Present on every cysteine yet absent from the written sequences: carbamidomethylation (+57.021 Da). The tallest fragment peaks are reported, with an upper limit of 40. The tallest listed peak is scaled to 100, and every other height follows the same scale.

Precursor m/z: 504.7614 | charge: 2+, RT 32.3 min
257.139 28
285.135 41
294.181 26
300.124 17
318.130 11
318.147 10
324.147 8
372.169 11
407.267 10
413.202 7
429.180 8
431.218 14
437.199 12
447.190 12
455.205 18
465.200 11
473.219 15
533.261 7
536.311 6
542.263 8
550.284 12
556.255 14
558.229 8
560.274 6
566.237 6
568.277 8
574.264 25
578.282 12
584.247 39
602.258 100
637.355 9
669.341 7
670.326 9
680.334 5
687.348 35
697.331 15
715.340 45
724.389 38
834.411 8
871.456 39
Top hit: HFSTELFK
Match confidence: near certain
Modifications: none; Chemical formula: C48H69N11O13; Calculated mass: 1007.5076 Da; Error: +0.6 ppm; Bonds covered: 6 of 7; Neutral mass: 1007.508 Da
Peak annotations:
257.139,a_2
285.135,b_2
294.181,y_2
318.130,internal STE
372.169,b_3
407.267,y_3
455.205,b_4-H2O
465.200,internal FSTE
473.219,b_4
536.311,y_4
574.264,a_5
584.247,b_5-H2O
602.258,b_5
637.355,y_5
687.348,a_6
697.331,b_6-H2O
715.340,b_6
724.389,y_6
871.456,y_7

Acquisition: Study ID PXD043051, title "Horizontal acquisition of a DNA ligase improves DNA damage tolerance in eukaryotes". Material from Adineta vaga was analysed. Sample details: material: whole animal soluble protein extract. Peptides were generated by digestion with trypsin. Instrument of acquisition: timsTOF Pro.